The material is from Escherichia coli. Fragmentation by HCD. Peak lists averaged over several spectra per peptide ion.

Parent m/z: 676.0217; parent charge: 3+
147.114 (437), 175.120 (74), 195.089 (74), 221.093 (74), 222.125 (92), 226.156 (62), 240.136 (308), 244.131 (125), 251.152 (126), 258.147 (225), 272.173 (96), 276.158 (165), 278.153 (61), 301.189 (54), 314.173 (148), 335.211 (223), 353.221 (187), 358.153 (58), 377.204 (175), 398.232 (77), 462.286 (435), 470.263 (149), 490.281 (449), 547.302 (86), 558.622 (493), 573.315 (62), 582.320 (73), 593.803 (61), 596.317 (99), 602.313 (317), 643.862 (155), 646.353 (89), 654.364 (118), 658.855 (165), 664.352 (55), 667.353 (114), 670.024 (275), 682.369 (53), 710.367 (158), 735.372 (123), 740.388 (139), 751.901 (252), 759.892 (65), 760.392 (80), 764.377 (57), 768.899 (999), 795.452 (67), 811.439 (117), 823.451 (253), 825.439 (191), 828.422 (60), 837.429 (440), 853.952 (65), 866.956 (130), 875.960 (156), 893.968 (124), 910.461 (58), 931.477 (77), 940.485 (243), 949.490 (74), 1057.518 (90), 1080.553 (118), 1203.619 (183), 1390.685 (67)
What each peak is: {"y1 +K": 147.114, "y2 +E": 276.158, "y3 +T": 377.204, "y6 +PNF": 735.372, "y10": 1203.619, "y10(2+)": 602.313, "y11(2+) +L": 658.855, "y12(2+) +Y": 740.388, "y13(2+) +G": 768.899, "y14(2+) +H": 837.429, "y14(3+)": 558.622, "y15(2+) +L": 893.968, "y15(3+)": 596.317, "b2 +Q[Gln->pyro-Glu]K": 240.136, "b3 +L": 353.221, "b4 +H": 490.281, "b5 +G": 547.302, "b6 +Y": 710.367, "b7 +L": 823.451, "b10(2+) +PSR": 582.320, "b11(2+) +Q": 646.353, "b13(2+) +PN": 751.901, "b14(2+) +F": 825.439, "b15(2+) +T": 875.960, "b16(2+) +E": 940.485, "y2-18": 258.147, "y10-17(2+)": 593.803, "y13-18(2+)": 759.892, "y13-17(2+)": 760.392, "y14-18(2+)": 828.422, "b2-18": 222.125, "b3-18": 335.211, "b10-18(2+)": 573.315, "b15-18(2+)": 866.956, "b16-18(2+)": 931.477, "a4": 462.286, "a6": 682.369, "a7": 795.452, "prec-18(3+)": 670.024, "internal HG": 195.089, "internal GY": 221.093, "internal LH": 251.152, "internal HGY": 358.153}
Best candidate: Q[Gln->pyro-Glu]KLHGYLPSRQPNFTEK [0.99]
PTMs: cyclisation to pyroglutamate on Q1 | Molecular formula: C92H140N26O26 | Backbone bonds with an ion: 12 of 16 | Protein match: Pyruvate dehydrogenase E1 component (aceE, P0AFG8) | Position in protein: 457-473 | Organism: Escherichia coli | Order taken from the database: Q1-K2, P8-R10, P12-N13